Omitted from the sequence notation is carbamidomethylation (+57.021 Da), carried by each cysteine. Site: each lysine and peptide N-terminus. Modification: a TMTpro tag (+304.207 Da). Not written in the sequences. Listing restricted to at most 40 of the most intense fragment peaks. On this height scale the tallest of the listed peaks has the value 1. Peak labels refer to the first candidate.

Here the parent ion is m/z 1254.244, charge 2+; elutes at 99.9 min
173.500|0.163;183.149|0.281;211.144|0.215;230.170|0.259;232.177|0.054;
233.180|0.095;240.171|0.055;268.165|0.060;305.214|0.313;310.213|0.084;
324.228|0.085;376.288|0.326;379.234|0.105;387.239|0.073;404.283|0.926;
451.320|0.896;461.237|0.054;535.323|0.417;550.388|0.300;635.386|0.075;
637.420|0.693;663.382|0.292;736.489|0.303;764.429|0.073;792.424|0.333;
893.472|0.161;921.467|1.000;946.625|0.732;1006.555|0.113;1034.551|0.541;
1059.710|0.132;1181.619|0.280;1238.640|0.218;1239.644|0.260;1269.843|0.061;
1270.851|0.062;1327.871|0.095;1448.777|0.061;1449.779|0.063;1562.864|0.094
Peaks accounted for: y1 +K 451.320, y2 +V 550.388, y3 +S 637.420, y4 +V 736.489, y6 +PI 946.625, y7 +L 1059.710, y9 +PI 1269.843, b1 +V 404.283, b2 +M 535.323, b3 +Q 663.382, b4 +E 792.424, b5 +E 921.467, b6 +I 1034.551, b7 +F 1181.619, b8 +G 1238.640, b10 +PI 1448.777, a1 376.288, a3 635.386, a4 764.429, a5 893.472, a6 1006.555, internal PI-CO 183.149, internal PI 211.144, internal GPI 268.165, internal PIV 310.213, internal PIL 324.228, whole tag 305.214, b8 iso1 1239.644, y9 iso1 1270.851, b10 iso1 1449.779
Sequence: VMQEEIFGPILPIVSVK, almost certain
Calculated mass: 2506.4730 Da; Matched intensity: 90%; Backbone bonds with an ion: 14 of 16; Neutral mass: 2506.473 Da; Order not shown by the fragments: P9-I10, P12-I13

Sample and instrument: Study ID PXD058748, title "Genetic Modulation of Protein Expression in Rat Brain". Material from Rattus norvegicus was analysed. Whole brain lysed in urea, Lys-C and trypsin digestion, 11-plex or 16-plex TMT labelling, offline basic reversed-phase fractionation, acidic LC-MS/MS on Orbitrap Fusion. Sample conditions: material: whole brain. The enzyme used for digestion was trypsin. Peptides were fragmented with HCD and the spectra were recorded on Orbitrap Fusion.